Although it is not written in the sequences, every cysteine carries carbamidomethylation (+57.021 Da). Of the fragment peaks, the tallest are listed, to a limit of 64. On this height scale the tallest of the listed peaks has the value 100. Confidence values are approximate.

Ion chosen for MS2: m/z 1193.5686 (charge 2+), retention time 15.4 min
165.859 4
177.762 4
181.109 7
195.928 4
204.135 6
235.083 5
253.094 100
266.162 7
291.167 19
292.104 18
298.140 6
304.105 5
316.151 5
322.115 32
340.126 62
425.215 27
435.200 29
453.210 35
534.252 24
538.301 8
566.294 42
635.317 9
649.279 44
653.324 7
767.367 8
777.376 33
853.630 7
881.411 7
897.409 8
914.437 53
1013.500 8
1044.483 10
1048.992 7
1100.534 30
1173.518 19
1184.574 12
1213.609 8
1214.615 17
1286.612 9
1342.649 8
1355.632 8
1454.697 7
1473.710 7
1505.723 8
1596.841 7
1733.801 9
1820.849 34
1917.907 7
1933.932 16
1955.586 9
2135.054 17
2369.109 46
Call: HDSILSNNYELSVHKDNESGK
Conf.: 99%
Modifications: none
Chemical formula: C100H156N30O38
Calculated mass: 2385.1197 Da
Explained intensity: 82%
Cleavages seen: 17 of 20
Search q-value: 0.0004
Protein: Dolichyl-phosphate-mannose--protein mannosyltransferase, putative (PF3D7_1010700, Q8IJT8)
Position in protein: 110-130
Assigned peaks: y2 +GK 204.135, y3 +S 291.167, y5 +NE 534.252, y6 +D 649.279, y7 +K 777.376, y8 +H 914.437, y9 +V 1013.500, y10 +S 1100.534, y11 +L 1213.609, y12 +E 1342.649, y13 +Y 1505.723, y15 +NN 1733.801, y16 +S 1820.849, y17 +L 1933.932, b2 +HD 253.094, b3 +S 340.126, b4 +I 453.210, b5 +L 566.294, b6 +S 653.324, b7 +N 767.367, b8 +N 881.411, b9 +Y 1044.483, b10 +E 1173.518, b11 +L 1286.612, y8-NH3 897.409, b2-H2O 235.083, b3-H2O 322.115, b4-H2O 435.200, b6-H2O 635.317, b12-H2O 1355.632, b13-H2O 1454.697, a4 425.215, a5 538.301, precursor-H2O^2 1184.574, HK internal 266.162, DSI-H2O internal 298.140, DSI internal 316.151

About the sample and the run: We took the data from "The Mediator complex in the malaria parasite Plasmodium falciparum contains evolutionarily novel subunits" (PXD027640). Organism: Plasmodium falciparum 3D7. Experimental condition: strain: 3D7; genotype: PfMed31 HA-tagged; treatment: bait: PfMed31-HA. Enzyme: trypsin. Instrument for these spectra: Q Exactive.